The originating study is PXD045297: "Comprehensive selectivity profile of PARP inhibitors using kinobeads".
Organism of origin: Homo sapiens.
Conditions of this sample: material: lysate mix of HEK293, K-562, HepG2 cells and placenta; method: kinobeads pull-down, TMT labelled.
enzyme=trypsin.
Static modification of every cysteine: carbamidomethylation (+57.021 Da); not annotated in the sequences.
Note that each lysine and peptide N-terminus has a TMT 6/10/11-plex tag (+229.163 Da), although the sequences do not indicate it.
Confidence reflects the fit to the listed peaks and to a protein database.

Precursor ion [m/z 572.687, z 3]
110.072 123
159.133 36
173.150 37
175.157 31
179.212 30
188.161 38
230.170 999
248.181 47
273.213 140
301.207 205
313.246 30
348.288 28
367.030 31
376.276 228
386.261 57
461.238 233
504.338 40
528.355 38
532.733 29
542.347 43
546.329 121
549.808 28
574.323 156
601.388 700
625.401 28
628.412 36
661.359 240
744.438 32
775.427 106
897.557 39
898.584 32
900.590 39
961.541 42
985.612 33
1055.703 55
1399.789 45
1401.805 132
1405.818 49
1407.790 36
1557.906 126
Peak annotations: whole tag at 230.170, a1 at 273.213, b1 at 301.207, y1 at 376.276, b2 at 461.238, y2 at 504.338, y5^2 at 528.355, a3 at 546.329, b3 at 574.323, y3 at 601.388, y7^2 at 628.412, b4 at 661.359, y5 at 1055.703
ID: ACISPKPQK
Estimated confidence: 0.99
Intensity explained: 71%
Bonds covered: 7 of 8
Protein match: Tyrosine-protein kinase Lyn (LYN, P07948)
Residues: 225-233
Taxon: Homo sapiens
Order not shown by the fragments: P5-K6